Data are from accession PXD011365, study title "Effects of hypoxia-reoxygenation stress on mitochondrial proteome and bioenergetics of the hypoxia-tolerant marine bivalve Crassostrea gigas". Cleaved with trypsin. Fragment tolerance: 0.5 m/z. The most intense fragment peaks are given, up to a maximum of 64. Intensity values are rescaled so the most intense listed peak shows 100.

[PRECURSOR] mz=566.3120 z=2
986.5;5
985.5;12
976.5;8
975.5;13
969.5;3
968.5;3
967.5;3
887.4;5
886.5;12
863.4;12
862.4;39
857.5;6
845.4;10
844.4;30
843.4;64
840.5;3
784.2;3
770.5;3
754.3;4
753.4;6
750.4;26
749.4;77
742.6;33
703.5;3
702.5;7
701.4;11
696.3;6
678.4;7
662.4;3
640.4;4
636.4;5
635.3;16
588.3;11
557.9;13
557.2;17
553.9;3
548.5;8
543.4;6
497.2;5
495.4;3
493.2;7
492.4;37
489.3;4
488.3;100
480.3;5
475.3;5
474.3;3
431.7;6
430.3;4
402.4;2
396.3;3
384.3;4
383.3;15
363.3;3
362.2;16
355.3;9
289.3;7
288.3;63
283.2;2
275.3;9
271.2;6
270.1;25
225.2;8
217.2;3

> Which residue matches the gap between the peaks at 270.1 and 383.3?
Gap 113.2: leucine or isoleucine (L/I), residue mass 113.1.

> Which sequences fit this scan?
{"GVLLNC(+57.02)LSGAK": "firm, 99%"}

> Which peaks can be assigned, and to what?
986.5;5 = b10 isotope
985.5;12 = b10
976.5;8 = y9 isotope
975.5;13 = y9
969.5;3 = ?
968.5;3 = b10-NH3
967.5;3 = b10-H2O
887.4;5 = ?
886.5;12 = a9
863.4;12 = y8 isotope
862.4;39 = y8
857.5;6 = b8
845.4;10 = ?
844.4;30 = ?
843.4;64 = ?
840.5;3 = b8-NH3
784.2;3 = ?
770.5;3 = b7
754.3;4 = b7-NH3 isotope
753.4;6 = b7-NH3
750.4;26 = y7 isotope
749.4;77 = y7
742.6;33 = ?
703.5;3 = ?
702.5;7 = ?
701.4;11 = ?
696.3;6 = ?
678.4;7 = ?
662.4;3 = ?
640.4;4 = b6-NH3
636.4;5 = y6 isotope
635.3;16 = y6
588.3;11 = ?
557.9;13 = ?
557.2;17 = precursor-H2O^2
553.9;3 = ?
548.5;8 = ?
543.4;6 = ?
497.2;5 = b5
495.4;3 = ?
493.2;7 = ?
492.4;37 = ?
489.3;4 = ?
488.3;100 = y9^2
480.3;5 = b5-NH3
475.3;5 = y5
474.3;3 = ?
431.7;6 = ?
430.3;4 = ?
402.4;2 = ?
396.3;3 = ?
384.3;4 = b4 isotope
383.3;15 = b4
363.3;3 = y4 isotope
362.2;16 = y4
355.3;9 = a4
289.3;7 = ?
288.3;63 = ?
283.2;2 = ?
275.3;9 = y3
271.2;6 = ?
270.1;25 = b3
225.2;8 = ?
217.2;3 = ?

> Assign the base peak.
You are looking at y9^2 at m/z 488.3, which corresponds to the last 9 residues (LLNCLSGAK), charge 2+.